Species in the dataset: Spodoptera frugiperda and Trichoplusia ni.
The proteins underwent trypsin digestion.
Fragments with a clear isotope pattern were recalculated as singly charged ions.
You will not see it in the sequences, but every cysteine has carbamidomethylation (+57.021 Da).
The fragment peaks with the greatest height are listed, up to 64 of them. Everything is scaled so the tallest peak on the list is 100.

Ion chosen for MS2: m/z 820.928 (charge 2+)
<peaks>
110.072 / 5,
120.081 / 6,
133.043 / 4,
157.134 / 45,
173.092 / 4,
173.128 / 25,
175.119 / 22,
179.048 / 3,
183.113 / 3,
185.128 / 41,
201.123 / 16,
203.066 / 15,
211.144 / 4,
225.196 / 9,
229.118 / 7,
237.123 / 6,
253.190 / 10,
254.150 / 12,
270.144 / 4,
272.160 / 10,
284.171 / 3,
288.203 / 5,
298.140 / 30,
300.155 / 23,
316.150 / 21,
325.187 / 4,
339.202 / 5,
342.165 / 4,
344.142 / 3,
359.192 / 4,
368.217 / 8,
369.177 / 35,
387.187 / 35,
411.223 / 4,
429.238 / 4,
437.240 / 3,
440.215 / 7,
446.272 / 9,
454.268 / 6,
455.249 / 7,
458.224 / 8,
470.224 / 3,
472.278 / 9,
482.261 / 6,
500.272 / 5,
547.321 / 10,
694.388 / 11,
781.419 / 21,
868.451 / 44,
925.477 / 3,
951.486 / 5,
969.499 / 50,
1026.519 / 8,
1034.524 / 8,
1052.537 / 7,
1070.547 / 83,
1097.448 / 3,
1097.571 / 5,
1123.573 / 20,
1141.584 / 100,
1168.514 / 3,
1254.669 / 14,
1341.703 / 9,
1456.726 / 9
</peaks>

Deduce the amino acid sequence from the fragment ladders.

Precursor (2+) at m/z 820.928: neutral mass 1639.841 Da.

From a start of water plus a proton (19.018), the y ions read from the C-terminal end:
y1 175.119: +156.101 = R
y2 288.203: +113.084 = L/I
y4 446.272: +158.069 = tentatively A + S, or G + T, order unknown
y5 547.321: +101.049 = T
y6 694.388: +147.067 = F
y7 781.419: +87.031 = S
y8 868.451: +87.032 = S
y9 969.499: +101.048 = T
y10 1070.547: +101.048 = T
y11 1141.584: +71.037 = A
y12 1254.669: +113.085 = L/I
y13 1341.703: +87.034 = S
y14 1456.726: +115.023 = D
From the end of the y ladder to the whole peptide (MH+): 184.12 = tentatively A + L/I, order unknown

The b ladder begins at 1.007 (a proton) and is read from the N-terminus:
b2 185.128: +184.121 = tentatively A + L/I, order unknown
b3 300.155: +115.027 = D
b4 387.187: +87.032 = S
b5 500.272: +113.085 = L/I

So far the sequence reads {184.121}DSLATTSSFT{158.069}LR, with masses in place of the unread parts. L stands for leucine or isoleucine, which have the same mass.

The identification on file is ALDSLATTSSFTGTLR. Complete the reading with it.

The gap of 184.121 is AL, calculated 184.121.
The gap of 158.069 is GT, calculated 158.069.
Peptide mass: 1639.842 Da (calculated).

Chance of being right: 99%
Marked peaks: 120.081 -> imm. F | 157.134 -> a2 | 173.092 -> int(AT) | 173.128 -> int(SL-CO) | 175.119 -> y1 | 183.113 -> int(SL-H2O) | 185.128 -> b2 | 201.123 -> int(SL) | 203.066 -> int(DS) | 229.118 -> int(LD) | 272.160 -> a3 | 288.203 -> y2 | 298.140 -> int(LDS-H2O) | 300.155 -> b3 | 316.150 -> int(LDS) | 359.192 -> a4 | 369.177 -> b4-H2O | 387.187 -> b4 | 446.272 -> y4 | 472.278 -> a5 | 482.261 -> b5-H2O | 500.272 -> b5 | 547.321 -> y5 | 694.388 -> y6 | 781.419 -> y7 | 868.451 -> y8 | 951.486 -> y9-H2O | 969.499 -> y9 | 1052.537 -> y10-H2O | 1070.547 -> y10 | 1123.573 -> y11-H2O | 1141.584 -> y11 | 1254.669 -> y12 | 1341.703 -> y13 | 1456.726 -> y14